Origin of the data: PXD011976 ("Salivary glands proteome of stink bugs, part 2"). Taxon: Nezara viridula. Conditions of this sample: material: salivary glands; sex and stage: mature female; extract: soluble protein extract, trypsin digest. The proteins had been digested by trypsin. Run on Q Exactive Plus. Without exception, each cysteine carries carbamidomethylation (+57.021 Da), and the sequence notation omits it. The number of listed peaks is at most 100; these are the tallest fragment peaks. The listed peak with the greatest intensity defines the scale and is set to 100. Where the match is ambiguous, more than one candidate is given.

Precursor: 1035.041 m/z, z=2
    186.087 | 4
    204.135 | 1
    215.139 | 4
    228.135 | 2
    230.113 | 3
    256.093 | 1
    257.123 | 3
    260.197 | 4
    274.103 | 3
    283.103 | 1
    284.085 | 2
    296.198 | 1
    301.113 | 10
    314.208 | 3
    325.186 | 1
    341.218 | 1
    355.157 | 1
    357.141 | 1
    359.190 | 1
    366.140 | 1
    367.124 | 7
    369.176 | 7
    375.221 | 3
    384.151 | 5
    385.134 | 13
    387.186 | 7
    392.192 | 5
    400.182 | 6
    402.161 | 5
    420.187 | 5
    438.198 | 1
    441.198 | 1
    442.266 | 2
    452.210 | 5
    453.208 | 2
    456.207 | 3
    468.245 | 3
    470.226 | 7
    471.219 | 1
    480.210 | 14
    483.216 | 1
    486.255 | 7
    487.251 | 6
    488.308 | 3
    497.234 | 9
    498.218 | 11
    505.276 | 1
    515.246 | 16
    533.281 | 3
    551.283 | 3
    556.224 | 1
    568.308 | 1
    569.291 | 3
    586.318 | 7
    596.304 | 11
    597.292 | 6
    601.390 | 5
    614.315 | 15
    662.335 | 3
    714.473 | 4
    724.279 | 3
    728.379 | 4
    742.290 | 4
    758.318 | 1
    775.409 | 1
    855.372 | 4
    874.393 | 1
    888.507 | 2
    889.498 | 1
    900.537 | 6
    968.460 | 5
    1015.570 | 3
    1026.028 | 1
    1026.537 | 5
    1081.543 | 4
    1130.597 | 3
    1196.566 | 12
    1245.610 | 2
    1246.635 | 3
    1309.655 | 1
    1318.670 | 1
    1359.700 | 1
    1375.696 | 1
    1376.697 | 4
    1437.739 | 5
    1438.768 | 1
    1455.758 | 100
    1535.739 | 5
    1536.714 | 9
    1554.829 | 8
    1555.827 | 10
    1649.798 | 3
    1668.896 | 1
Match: QGDTLVPLDDDGEILLDLK (confidence 0.99)
Modifications: none
Matched intensity: 62%
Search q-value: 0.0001
From protein: NADP-dependent oxidoreductase domain-containing protein (NEZAVI_LOCUS3192, A0A9P0EC15)
Position in protein: 120-138
Fragment assignments:
| m/z | ion |
|---|---|
| 186.087 | b2 |
| 215.139 | internal TL |
| 256.093 | internal GDT-H2O |
| 260.197 | y2 |
| 274.103 | internal GDT |
| 283.103 | b3-H2O |
| 284.085 | b3-NH3 |
| 296.198 | internal TLV-H2O |
| 301.113 | b3 |
| 314.208 | internal TLV |
| 375.221 | y3 |
| 384.151 | b4-H2O |
| 385.134 | b4-NH3 |
| 387.186 | internal GDTL |
| 402.161 | b4 |
| 441.198 | internal PLDD |
| 487.251 | a5 |
| 488.308 | y4 |
| 497.234 | b5-H2O |
| 498.218 | b5-NH3 |
| 515.246 | b5 |
| 556.224 | internal PLDDD |
| 586.318 | a6 |
| 596.304 | b6-H2O |
| 597.292 | b6-NH3 |
| 601.390 | y5 |
| 614.315 | b6 |
| 714.473 | y6 |
| 728.379 | y13 2+ |
| 900.537 | y8 |
| 1015.570 | y9 |
| 1026.028 | prec-H2O 2+ |
| 1130.597 | y10 |
| 1245.610 | y11 |
| 1437.739 | y13-H2O |
| 1455.758 | y13 |
| 1554.829 | y14 |
| 1555.827 | y14 isotope |
Likely interfering peptide: GAGAYICGEETALIESLEGK, 2+, precursor 1034.50. Ions: y2 204.135, b4 257.123, b5 420.187, y6 662.335, y8 888.507, y12 1318.670, y13 1375.696